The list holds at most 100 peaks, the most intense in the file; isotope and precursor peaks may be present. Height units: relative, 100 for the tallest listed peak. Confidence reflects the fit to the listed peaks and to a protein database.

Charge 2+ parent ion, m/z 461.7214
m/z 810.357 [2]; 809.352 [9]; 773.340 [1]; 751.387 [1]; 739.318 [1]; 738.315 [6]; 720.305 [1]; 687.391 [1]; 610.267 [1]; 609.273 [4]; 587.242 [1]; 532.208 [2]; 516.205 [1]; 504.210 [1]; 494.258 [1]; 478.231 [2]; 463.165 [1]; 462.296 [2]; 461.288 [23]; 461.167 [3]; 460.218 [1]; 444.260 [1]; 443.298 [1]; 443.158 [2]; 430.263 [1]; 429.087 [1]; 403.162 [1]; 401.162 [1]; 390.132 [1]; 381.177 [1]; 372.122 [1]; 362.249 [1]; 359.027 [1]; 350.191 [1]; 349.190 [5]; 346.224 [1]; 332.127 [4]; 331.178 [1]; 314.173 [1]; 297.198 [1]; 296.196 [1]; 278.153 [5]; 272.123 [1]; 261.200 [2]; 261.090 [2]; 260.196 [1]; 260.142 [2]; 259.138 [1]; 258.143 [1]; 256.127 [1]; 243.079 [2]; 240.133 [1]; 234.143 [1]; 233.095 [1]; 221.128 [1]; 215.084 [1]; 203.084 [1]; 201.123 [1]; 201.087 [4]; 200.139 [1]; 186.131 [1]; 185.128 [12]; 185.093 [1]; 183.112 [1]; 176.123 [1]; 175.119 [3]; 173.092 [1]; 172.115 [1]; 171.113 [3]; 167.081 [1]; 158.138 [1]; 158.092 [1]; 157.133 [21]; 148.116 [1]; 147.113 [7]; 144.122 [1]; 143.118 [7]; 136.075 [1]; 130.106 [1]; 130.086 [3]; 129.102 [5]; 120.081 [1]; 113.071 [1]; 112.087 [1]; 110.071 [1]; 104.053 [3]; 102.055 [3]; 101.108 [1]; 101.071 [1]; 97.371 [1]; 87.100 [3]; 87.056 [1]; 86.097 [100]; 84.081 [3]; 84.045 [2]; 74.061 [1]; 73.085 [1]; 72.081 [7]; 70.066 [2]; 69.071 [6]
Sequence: IAEMEAMK (confidence 0.99)
Mass error: -1.9 ppm
Matched intensity: 73%
Cleavages seen: 7 of 7
Fragment ions: 86.097 is immonium L/I; 157.133 is a_2; 185.128 is b_2; 809.352 is y_7; 147.113 is y_1; 738.315 is y_6; 349.190 is y_3; 129.102 is y_1-H2O; 278.153 is y_2; 332.127 is int AEM; 609.273 is y_5; 201.087 is int AE; 84.081 is immonium K-NH3; 102.055 is immonium E; 87.100 is immonium L/I isotope; 461.167 is int AEME; 130.086 is y_1-NH3; 104.053 is immonium M; 478.231 is y_4; 261.090 is int EM; 84.045 is immonium E-H2O; 810.357 is y_7 isotope; 243.079 is int EM-H2O; 260.142 is y_2-H2O; 372.122 is int EME-H2O; 720.305 is y_6-H2O; 739.318 is y_6 isotope; 390.132 is int EME; 173.092 is int AE-CO; 233.095 is int EM-CO; 314.173 is b_3; 158.138 is a_2 isotope; 186.131 is b_2 isotope; 460.218 is y_4-H2O; 148.116 is y_1 isotope; 331.178 is y_3-H2O; 130.106 is y_1-H2O isotope; 350.191 is y_3 isotope; 101.108 is immonium K; 463.165 is int MEAM; 203.084 is int AM

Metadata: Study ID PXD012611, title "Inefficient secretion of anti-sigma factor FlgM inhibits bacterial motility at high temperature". Organism: Escherichia coli. The study compares the proteome and transcriptome of Escherichia coli grown at 37°C and at febrile 42°C to explain why motility drops at high temperature. Proteomes were measured by data-independent acquisition, with a project-specific spectral library built from a pooled peptide sample split into high-pH fractions. Sample conditions: run type: fraction series; material: cells; pool: peptides of all growth temperatures (37°C and 42°C); extract: high pH reversed-phase peptide fraction. Digestion protease: trypsin. Tandem mass spectra were obtained on Q Exactive.